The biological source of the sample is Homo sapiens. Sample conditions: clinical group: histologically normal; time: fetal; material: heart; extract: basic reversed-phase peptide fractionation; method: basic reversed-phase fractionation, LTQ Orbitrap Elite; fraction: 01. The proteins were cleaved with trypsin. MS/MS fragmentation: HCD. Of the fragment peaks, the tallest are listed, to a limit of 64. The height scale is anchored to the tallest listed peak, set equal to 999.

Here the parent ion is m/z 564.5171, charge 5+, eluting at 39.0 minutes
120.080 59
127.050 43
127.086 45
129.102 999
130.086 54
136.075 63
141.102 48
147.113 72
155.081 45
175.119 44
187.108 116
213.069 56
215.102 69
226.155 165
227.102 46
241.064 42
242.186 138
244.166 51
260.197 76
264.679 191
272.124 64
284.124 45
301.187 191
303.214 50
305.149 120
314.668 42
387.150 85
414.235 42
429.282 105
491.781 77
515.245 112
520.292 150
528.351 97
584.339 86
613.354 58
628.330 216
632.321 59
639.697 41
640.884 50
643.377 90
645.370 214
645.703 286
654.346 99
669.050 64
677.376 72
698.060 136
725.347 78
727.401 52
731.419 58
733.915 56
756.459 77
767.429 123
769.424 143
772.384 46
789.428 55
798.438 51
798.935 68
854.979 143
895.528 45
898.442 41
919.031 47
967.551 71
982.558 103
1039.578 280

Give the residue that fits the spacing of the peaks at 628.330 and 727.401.
The two peaks differ by 99.071; this matches valine (V), residue mass 99.068.

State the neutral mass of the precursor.
A neutral mass of 2817.549 Da follows from (m/z − 1.00728) × 5.

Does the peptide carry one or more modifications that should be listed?
No, none to report.

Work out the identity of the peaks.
{"127.086": "internal-GP-CO", "129.102": "y1-H2O", "130.086": "y1-NH3", "141.102": "b3-H2O++", "147.113": "y1", "155.081": "internal-GP", "187.108": "internal-VS", "215.102": "internal-DV", "226.155": "y2-H2O", "227.102": "internal-PE", "242.186": "b2", "244.166": "y2", "264.679": "y5++", "272.124": "internal-GDV", "284.124": "internal-GPE", "301.187": "y3", "314.668": "b6++", "387.150": "internal-GDVD", "414.235": "b4", "429.282": "y4", "491.781": "y9++", "520.292": "y10++", "528.351": "y5", "584.339": "y11++", "628.330": "b6", "640.884": "y12++", "643.377": "y6", "654.346": "internal-PKLEGE", "669.050": "y19+++", "698.060": "y20+++", "727.401": "b7", "733.915": "y14++", "756.459": "y7", "769.424": "y22+++", "789.428": "y15-H2O++", "798.438": "y15++", "798.935": "y15++ 13C", "854.979": "y16++", "919.031": "y17++", "982.558": "y9", "1039.578": "y10"}

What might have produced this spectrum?
IKGDVDVSAPKLEGELKGPELDVKGPK
Conf.: high